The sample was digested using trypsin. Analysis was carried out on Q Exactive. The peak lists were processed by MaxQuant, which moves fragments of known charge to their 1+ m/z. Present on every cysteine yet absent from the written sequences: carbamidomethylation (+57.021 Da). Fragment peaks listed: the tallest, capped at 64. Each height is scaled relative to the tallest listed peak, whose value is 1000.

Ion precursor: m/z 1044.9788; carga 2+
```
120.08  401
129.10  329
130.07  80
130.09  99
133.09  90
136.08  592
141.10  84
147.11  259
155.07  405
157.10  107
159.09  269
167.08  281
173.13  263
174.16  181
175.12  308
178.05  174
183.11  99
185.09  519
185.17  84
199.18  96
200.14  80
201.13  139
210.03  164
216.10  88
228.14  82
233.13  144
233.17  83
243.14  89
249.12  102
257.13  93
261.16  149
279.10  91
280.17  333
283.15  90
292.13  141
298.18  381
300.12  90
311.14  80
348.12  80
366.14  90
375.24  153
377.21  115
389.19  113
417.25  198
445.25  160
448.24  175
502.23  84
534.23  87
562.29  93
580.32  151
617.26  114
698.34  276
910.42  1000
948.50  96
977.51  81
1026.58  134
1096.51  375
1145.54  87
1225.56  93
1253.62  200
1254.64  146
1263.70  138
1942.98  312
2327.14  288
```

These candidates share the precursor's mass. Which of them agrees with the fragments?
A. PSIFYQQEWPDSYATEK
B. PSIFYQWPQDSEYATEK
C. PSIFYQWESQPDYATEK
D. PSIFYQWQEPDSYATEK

Option A, PSIFYQQEWPDSYATEK.

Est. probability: 0.99
Annotation: 147.11 is y1 | 377.21 is y3 | 448.24 is y4 | 698.34 is y6 | 910.42 is y8 | 1096.51 is y9 | 1225.56 is y10 | 185.09 is b2 | 298.18 is b3 | 445.25 is b4 | 129.10 is y1-H2O | 130.09 is y1-NH3 | 167.08 is b2-H2O | 280.17 is b3-H2O | 157.10 is a2 | 417.25 is a4 | 173.13 is internal-SI-CO | 183.11 is internal-SI-H2O | 201.13 is internal-SI | 257.13 is internal-QQ | 283.15 is internal-FY-CO | 292.13 is internal-YQ | 300.12 is internal-PDS | 311.14 is internal-FY | 348.12 is internal-DSY-H2O | 366.14 is internal-DSY | 534.23 is internal-PDSYA | 120.08 is imm F | 136.08 is imm Y | 159.09 is imm W